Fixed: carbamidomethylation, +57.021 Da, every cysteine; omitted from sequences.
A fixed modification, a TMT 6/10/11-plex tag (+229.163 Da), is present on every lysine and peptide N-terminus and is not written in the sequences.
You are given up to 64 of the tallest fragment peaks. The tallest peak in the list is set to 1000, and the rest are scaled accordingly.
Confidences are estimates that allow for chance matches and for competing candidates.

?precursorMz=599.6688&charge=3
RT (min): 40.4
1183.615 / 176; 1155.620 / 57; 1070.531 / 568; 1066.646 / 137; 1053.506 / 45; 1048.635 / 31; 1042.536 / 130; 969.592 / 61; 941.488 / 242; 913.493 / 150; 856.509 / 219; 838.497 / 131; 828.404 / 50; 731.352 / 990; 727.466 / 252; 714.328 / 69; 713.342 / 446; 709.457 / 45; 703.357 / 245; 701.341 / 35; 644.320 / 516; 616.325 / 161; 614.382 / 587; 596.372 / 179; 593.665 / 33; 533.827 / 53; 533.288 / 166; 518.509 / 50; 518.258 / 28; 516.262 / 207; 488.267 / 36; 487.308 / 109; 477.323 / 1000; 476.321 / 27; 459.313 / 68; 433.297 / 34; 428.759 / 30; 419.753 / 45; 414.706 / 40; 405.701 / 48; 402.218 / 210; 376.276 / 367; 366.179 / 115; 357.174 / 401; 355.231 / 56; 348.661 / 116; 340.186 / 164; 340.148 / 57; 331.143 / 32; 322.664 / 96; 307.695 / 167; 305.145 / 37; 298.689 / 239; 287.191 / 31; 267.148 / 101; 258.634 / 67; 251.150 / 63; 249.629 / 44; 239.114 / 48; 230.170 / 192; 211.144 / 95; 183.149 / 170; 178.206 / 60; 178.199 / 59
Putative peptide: GDNQSPIELHTK, 0.99
PTMs: only the fixed ones | Theoretical neutral mass: 1795.9834 Da | Mass error: +0.6 ppm | Intensity explained: 84% | Organism: Mus musculus | Residues whose order the peaks leave open: none
Fragment ions: 183.149: int(PI-CO); 211.144: int(PI); 230.170: intact tag; 239.114: int(HT); 251.150: int(LH); 287.191: b1; 298.689: y3-H2O++; 307.695: y3++; 340.186: int(PIE); 355.231: y4-H2O++; 376.276: y1; 402.218: b2; 419.753: y5-H2O++; 428.759: y5++; 459.313: y2-H2O; 477.323: y2; 488.267: a3; 516.262: b3; 533.827: y7++; 593.665: precursor-H2O+++; 596.372: y3-H2O; 614.382: y3; 616.325: a4; 644.320: b4; 703.357: a5; 709.457: y4-H2O; 713.342: b5-H2O; 714.328: b5-NH3; 727.466: y4; 731.352: b5; 828.404: b6; 838.497: y5-H2O; 856.509: y5; 913.493: a7; 941.488: b7; 969.592: y6; 1042.536: a8; 1048.635: y7-H2O; 1053.506: b8-NH3; 1066.646: y7; 1070.531: b8; 1155.620: a9; 1183.615: b9

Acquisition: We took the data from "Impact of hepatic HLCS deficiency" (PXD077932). The sample was sourced from Mus musculus. Conditions of this sample: run type: fraction series; material: liver; genotype: Hlcs floxed; time: 24 h fasted; tmt mix: eGFP-injected control and iCre-injected Hlcs liver knockout; fraction: 15. Proteins were proteolysed with trypsin. Spectra from Orbitrap Fusion Lumos, fragmentation method HCD.